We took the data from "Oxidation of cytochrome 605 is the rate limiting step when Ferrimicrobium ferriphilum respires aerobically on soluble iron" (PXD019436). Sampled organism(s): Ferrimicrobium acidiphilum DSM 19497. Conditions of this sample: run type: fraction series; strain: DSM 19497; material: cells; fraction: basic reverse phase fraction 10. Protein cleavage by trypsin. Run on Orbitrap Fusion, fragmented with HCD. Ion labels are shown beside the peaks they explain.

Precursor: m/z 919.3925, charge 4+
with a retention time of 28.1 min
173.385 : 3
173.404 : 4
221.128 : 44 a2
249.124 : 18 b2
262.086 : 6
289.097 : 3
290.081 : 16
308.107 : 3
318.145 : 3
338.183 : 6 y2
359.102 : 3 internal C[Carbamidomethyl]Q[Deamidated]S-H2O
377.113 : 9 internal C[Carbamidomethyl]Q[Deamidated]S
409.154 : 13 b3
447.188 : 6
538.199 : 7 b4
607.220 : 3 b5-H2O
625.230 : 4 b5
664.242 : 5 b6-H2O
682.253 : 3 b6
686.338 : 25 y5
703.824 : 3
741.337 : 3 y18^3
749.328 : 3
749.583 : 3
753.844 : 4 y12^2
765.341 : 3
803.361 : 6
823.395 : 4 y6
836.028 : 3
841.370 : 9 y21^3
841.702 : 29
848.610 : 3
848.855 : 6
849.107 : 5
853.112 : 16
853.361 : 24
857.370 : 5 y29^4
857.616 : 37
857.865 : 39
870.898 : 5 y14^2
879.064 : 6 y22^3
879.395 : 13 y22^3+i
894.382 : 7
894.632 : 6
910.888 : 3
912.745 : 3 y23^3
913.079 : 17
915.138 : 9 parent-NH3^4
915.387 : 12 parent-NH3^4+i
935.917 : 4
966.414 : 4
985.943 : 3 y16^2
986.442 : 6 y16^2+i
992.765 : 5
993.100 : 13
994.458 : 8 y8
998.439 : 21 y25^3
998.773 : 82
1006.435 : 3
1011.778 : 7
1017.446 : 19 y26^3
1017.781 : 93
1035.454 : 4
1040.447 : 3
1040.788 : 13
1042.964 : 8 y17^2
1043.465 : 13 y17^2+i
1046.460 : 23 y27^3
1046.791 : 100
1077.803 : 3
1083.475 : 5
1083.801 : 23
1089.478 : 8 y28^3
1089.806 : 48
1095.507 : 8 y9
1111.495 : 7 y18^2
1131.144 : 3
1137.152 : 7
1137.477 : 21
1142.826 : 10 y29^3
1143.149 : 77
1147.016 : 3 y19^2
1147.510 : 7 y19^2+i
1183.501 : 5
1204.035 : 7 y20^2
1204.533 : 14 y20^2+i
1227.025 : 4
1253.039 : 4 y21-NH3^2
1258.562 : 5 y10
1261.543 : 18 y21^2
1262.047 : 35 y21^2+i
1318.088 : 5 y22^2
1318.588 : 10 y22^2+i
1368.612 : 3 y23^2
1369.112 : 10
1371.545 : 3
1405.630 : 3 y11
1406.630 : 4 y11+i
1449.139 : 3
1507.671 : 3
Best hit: TFC[Carbamidomethyl]Q[Deamidated]SGPC[Carbamidomethyl]TIN[Deamidated]NAHNTESFTFYTGNHPHNYR (about even) or TFC[Carbamidomethyl]Q[Deamidated]SGPC[Carbamidomethyl]TINN[Deamidated]AHNTESFTFYTGNHPHNYR (about even) or TFC[Carbamidomethyl]Q[Deamidated]SGPC[Carbamidomethyl]TINNAHN[Deamidated]TESFTFYTGNHPHNYR (less likely)
Localization is not certain.
Protein: Uncharacterized protein (FEAC_24950, A0A0D8FU75) | Residues: 163-193 | Precursor neutral mass: 3673.541 Da